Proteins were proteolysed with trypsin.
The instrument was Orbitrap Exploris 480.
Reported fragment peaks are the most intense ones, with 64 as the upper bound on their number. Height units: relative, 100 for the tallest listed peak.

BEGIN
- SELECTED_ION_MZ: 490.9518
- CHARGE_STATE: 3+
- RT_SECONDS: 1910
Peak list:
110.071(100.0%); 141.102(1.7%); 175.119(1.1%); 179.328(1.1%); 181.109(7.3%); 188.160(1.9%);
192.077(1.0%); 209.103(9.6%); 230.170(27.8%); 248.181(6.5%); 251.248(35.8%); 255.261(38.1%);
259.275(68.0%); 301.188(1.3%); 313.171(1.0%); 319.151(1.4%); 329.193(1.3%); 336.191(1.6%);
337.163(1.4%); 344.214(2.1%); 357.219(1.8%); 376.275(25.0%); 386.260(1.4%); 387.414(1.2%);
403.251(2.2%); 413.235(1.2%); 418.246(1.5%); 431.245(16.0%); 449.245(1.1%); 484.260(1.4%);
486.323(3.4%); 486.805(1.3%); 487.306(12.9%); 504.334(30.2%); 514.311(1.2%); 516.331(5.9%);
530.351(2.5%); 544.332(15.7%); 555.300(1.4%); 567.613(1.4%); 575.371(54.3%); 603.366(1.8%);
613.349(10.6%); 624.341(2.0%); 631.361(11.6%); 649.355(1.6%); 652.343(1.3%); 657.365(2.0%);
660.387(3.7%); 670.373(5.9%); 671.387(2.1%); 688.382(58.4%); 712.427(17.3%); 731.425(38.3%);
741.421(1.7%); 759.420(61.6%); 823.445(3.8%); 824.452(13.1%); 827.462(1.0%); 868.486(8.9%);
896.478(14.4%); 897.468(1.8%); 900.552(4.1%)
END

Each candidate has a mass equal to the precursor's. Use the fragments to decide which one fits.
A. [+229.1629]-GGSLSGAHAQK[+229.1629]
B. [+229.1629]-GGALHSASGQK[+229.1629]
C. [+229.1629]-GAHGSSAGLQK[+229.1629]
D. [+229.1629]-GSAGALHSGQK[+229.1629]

[+229.1629]-GGSLSGAHAQK[+229.1629], candidate A. Matched b and y fragment ions: 12 for A, 4 for B, 3 for C and 3 for D.

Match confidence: 99%
Labelled peaks:
110.071: imm. H
181.109: int(AH-CO)
209.103: int(AH)
230.170: cleaved tag
337.163: int(HAQ)
344.214: b2
376.275: y1
403.251: a3
413.235: b3-H2O
431.245: b3
484.260: b9^2+
486.323: y2-H2O
487.306: y2-NH3
504.334: y2
516.331: a4
544.332: b4
575.371: y3
603.366: a5
613.349: b5-H2O
631.361: b5
660.387: a6
670.373: b6-H2O
688.382: b6
712.427: y4
731.425: a7
759.420: b7
868.486: a8
896.478: b8